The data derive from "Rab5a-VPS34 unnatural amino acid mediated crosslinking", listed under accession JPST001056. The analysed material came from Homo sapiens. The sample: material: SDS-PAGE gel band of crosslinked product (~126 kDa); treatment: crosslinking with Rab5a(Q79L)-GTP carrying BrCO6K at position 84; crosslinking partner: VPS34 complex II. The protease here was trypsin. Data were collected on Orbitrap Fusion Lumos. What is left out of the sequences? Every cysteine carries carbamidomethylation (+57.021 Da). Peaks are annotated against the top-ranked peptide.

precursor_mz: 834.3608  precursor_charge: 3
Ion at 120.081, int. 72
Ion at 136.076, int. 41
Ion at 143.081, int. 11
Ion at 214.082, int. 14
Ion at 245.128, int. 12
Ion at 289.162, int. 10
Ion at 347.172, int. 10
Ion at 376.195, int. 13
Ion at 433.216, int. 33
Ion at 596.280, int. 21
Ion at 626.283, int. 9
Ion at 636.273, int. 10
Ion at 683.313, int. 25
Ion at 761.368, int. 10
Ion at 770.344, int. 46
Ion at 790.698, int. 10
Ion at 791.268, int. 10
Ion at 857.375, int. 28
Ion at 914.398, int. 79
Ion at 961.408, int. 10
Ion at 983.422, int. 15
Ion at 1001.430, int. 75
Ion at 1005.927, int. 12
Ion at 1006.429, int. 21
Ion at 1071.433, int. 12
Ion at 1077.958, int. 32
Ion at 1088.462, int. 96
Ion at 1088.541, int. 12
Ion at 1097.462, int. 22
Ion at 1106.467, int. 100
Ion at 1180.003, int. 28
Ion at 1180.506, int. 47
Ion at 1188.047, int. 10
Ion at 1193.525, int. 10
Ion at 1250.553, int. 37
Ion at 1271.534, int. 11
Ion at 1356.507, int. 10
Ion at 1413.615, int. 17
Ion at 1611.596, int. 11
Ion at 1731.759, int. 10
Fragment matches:
m/z 120.081: imm F
m/z 136.076: imm Y
m/z 143.081: b_2
m/z 289.162: y_3
m/z 347.172: b_4
m/z 376.195: y_4
m/z 433.216: y_5
m/z 596.280: y_6
m/z 683.313: y_7
m/z 761.368: b_9
m/z 770.344: y_8
m/z 857.375: y_9
m/z 914.398: y_10
m/z 983.422: y_11-H2O
m/z 1001.430: y_11
m/z 1005.927: y_23++
m/z 1006.429: y_23++ isotope
m/z 1071.433: y_12-NH3
m/z 1077.958: y_25++
m/z 1088.462: y_12
m/z 1097.462: y_26-H2O++
m/z 1106.467: y_26++
m/z 1180.003: y_27++
m/z 1180.506: y_27++ isotope
m/z 1193.525: b_15
m/z 1250.553: b_16
m/z 1413.615: b_17
Candidate peptides:
1. AAFGGSGGRGSSSGGGYSSGSSSYGSGGR [99%]
PTMs: none; Share of listed intensity explained: 87%; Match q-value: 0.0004; Source protein: Keratin, type II cytoskeletal 2 epidermal (KRT2, P35908); Protein positions: 516-544; Species: Homo sapiens; Measured neutral mass: 2500.061 Da; Order not shown by the fragments: G5-S6, G7-R9, G10-G15, G27-R29